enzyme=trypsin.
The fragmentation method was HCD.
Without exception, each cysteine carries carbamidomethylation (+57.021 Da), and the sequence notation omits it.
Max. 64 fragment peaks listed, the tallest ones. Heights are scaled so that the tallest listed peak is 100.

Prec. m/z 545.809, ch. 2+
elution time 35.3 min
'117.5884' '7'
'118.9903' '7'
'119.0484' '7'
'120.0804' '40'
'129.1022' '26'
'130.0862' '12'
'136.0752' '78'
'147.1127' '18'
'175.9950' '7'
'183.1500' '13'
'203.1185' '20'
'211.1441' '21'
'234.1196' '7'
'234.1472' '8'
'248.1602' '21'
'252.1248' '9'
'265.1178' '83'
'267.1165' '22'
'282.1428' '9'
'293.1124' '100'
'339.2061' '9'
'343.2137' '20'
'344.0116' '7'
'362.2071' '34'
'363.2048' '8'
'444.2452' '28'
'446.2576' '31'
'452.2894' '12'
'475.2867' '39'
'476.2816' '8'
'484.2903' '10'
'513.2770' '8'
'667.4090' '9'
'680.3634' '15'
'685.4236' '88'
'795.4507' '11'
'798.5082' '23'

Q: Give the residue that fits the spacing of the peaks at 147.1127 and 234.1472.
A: The peaks are 87.0345 apart, matching serine (S) with residue mass 87.0320.

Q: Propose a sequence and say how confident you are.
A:
#1 YEIPIIGASK	0.99

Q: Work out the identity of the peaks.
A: 129.10 -> y1-H2O, 130.09 -> y1-NH3, 136.08 -> Y immonium, 147.11 -> y1, 183.15 -> int IP-CO, 211.14 -> int IP, 234.15 -> y2, 265.12 -> a2, 293.11 -> b2, 343.21 -> y7++, 362.21 -> y4, 452.29 -> int PIIGA, 475.29 -> y5, 667.41 -> y7-H2O, 685.42 -> y7, 798.51 -> y8

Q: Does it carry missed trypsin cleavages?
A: No, none.

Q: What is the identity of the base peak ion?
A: At m/z 293.1124: b2, corresponding to the first 2 residues (YE), charge 1+.

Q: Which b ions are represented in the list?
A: b2.